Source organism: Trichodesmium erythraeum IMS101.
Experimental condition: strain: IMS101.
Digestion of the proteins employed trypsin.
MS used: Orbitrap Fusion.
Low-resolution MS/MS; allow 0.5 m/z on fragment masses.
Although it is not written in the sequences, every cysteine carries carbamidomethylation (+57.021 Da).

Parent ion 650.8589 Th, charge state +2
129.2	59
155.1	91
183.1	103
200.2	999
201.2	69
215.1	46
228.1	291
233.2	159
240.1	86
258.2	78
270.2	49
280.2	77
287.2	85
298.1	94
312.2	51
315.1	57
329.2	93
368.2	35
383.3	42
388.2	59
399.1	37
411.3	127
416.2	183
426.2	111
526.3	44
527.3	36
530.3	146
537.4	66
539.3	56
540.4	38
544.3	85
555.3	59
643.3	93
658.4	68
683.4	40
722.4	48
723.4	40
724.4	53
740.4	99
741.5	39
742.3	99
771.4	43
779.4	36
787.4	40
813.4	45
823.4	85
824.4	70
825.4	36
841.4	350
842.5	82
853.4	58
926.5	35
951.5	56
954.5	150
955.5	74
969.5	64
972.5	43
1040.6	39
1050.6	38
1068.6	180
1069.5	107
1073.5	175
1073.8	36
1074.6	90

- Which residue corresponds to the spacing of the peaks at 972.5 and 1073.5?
  Observed 101.0, residue mass 101.0, matched to threonine (T).

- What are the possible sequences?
  NITGQEKPTVIT (high)

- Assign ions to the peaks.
  a2 200.2; b2 228.1; y4-NH3 416.2; b10 1068.6; y10 1073.5; y2 233.2; y9-H2O 954.5; y5 530.3; b10 M+1 1069.5; b6 643.3; b3 329.2; y6 658.4; y10(2+) 537.4; b9 969.5; y3-NH3 315.1; b9-H2O 951.5; b3-NH3 312.2; y2-H2O 215.1; b7 771.4; y9 972.5; y7 787.4; a10 1040.6; b10-H2O 1050.6; b4-H2O 368.2